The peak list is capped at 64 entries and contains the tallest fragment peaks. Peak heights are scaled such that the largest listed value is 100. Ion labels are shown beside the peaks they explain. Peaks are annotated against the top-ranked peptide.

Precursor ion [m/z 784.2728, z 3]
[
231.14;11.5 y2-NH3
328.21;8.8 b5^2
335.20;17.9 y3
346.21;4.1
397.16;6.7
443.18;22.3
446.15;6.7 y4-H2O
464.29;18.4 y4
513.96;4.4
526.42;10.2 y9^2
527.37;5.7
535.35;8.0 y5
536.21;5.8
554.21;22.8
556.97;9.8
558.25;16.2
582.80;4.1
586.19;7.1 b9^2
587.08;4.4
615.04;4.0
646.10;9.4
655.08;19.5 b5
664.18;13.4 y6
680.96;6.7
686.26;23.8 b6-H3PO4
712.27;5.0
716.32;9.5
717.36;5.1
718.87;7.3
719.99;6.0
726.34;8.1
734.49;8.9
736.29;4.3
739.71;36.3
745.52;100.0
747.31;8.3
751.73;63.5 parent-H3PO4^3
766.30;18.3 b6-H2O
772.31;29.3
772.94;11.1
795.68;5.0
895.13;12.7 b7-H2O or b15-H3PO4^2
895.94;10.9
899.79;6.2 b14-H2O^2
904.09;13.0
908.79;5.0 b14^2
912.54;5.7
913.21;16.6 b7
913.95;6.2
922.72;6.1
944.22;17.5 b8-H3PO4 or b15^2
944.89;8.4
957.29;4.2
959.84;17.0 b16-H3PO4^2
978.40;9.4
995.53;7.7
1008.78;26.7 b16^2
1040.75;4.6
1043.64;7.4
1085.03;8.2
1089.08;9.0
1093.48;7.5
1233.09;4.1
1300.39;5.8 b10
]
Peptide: S[Phospho]DNEEEEEEEEEEEAESTK
Posterior probability: 0.99
Mods: phosphorylation on S1
Chemical formula: C87H132N21O53P
Calculated mass: 2349.8017 Da
Bond coverage: 8 of 18
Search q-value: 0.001
Source protein: Ceramide synthase 3 (Cers3, Q1A3B0)
Taxon: Mus musculus
Order not shown by the fragments: S1-E5, S17-K19

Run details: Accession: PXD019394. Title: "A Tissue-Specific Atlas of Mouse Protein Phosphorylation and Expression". The sample originates from Mus musculus. Sample conditions: run type: fraction series; material: testis; extract: phosphopeptides, SCX-IMAC enrichment; fraction: 3. Proteins were subjected to digestion with trypsin. Acquisition details: instrument LTQ Orbitrap, fragmentation CID. Fragment m/z values are accurate only to about 0.5.